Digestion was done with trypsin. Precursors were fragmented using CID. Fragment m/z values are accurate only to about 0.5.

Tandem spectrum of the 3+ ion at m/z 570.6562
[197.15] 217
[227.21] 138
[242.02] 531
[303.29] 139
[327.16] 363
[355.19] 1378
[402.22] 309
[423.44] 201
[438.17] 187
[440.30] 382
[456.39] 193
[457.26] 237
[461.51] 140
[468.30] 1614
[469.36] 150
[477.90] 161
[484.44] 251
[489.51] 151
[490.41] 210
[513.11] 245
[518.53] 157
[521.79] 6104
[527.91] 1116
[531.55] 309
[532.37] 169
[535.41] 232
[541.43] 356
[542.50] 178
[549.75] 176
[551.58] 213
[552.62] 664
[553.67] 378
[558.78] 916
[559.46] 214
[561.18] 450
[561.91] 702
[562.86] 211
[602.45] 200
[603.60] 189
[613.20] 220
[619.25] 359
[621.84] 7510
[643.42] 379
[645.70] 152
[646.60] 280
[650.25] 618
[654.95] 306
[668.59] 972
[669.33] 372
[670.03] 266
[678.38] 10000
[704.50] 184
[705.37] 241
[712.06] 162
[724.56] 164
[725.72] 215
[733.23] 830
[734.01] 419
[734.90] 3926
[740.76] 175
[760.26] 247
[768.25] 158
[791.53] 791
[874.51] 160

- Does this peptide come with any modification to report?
  None.

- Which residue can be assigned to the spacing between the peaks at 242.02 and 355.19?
  Gap of 113.17 observed, consistent with residue mass 113.08 for leucine or isoleucine (L/I).

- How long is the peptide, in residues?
  It contains 16 residues.

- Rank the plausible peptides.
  {"GALLITVPGKNDEVQR": 0.99}

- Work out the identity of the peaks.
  [(678.38, "y12++"), (621.84, "y11++"), (521.79, "y9++"), (734.90, "y13++"), (468.30, "b5"), (355.19, "b4"), (527.91, "y14+++"), (668.59, "b7"), (791.53, "y14++"), (242.02, "b3"), (402.22, "y3"), (654.95, "b13++"), (760.26, "y6"), (469.36, "b5 isotope")]